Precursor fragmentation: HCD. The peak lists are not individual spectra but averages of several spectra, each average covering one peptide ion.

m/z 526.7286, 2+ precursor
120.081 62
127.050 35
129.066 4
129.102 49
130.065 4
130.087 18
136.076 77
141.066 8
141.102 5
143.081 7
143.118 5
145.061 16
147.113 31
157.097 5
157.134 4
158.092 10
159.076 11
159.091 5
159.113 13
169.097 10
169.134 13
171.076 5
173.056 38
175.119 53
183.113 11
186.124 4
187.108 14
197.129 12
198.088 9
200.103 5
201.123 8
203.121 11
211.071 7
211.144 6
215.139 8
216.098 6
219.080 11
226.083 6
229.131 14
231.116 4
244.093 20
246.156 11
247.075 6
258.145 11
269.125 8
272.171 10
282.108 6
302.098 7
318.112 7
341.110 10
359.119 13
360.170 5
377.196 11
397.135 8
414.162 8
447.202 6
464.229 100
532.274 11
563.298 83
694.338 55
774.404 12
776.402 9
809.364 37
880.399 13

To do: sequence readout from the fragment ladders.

In neutral form, the 2+ precursor at m/z 526.7286 has a mass of 1051.443 Da.

From a start of water plus a proton (19.018), the y ions read from the C-terminal end:
y1 175.119: +156.101 = R
y2 246.156: +71.037 = A
y3 377.196: +131.040 = M
y4 464.229: +87.033 = S
y5 563.298: +99.069 = V
y6 694.338: +131.040 = M
y7 809.364: +115.026 = D
y8 880.399: +71.035 = A
Final y -> MH+: 172.05 = perhaps D + G (order unknown)

b series, read from the N-terminus, starting from a proton (1.007):
b2 173.056: +172.049 = perhaps D + G (order unknown)
b3 244.093: +71.037 = A
b4 359.119: +115.026 = D

Combined: (172.049 Da)ADMVSMAR. These steps give only the mass of each gap.

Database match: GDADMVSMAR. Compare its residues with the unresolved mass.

- GD: calculated 172.048, observed 172.049
The whole peptide comes to 1051.443 Da, against 1051.443 measured.

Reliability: confident
Fragment matches: 145.061 a(2) | 158.092 y(1)-17 | 159.113 int VS-28 | 169.097 int VS-18 | 173.056 b(2) | 175.119 y(1) | 187.108 int VS | 203.121 int MV-28 | 216.098 a(3) | 219.080 int SM | 226.083 b(3)-18 | 229.131 y(2)-17 | 231.116 int MV | 244.093 b(3) | 246.156 y(2) | 247.075 int DM | 302.098 int DAD | 318.112 int ADM | 341.110 b(4)-18 | 359.119 b(4) | 360.170 y(3)-17 | 377.196 y(3) | 447.202 y(4)-17 | 464.229 y(4) | 563.298 y(5) | 694.338 y(6) | 809.364 y(7) | 880.399 y(8)